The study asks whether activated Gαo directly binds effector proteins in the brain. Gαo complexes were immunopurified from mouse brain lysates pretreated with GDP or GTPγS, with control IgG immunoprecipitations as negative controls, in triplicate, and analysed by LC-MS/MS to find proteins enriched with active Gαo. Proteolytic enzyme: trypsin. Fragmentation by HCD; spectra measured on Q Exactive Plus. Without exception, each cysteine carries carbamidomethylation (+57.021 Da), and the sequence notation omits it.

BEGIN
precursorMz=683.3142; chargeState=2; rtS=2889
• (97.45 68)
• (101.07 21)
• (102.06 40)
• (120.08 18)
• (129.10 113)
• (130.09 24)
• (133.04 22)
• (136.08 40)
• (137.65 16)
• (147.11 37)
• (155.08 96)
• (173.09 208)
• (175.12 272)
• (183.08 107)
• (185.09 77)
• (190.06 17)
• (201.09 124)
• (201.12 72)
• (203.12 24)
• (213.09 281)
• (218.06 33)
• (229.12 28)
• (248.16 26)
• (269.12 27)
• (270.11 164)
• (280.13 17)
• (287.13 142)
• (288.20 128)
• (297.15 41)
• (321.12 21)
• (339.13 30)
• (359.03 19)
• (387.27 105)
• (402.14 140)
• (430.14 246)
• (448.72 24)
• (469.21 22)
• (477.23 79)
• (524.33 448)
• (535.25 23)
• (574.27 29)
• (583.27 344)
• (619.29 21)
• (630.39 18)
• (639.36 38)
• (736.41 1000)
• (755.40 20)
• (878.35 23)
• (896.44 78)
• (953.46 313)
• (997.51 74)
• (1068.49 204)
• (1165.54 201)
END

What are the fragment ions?
102.06 a1; 133.04 immonium C(cam); 173.09 a2; 175.12 y1; 183.08 b2-H2O; 185.09 int PD-CO; 190.06 int GC-CO; 201.09 b2; 213.09 int PD; 218.06 int GC; 270.11 int PDG; 280.13 b3-H2O; 288.20 y2; 387.27 y3; 430.14 int PDGC; 448.72 y7(2+); 477.23 y8(2+); 524.33 y4; 574.27 y10-H2O(2+); 583.27 y10(2+); 639.36 y5; 736.41 y6; 896.44 y7; 953.46 y8; 1068.49 y9; 1165.54 y10

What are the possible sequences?
EAPDGCPDHVLR [secure]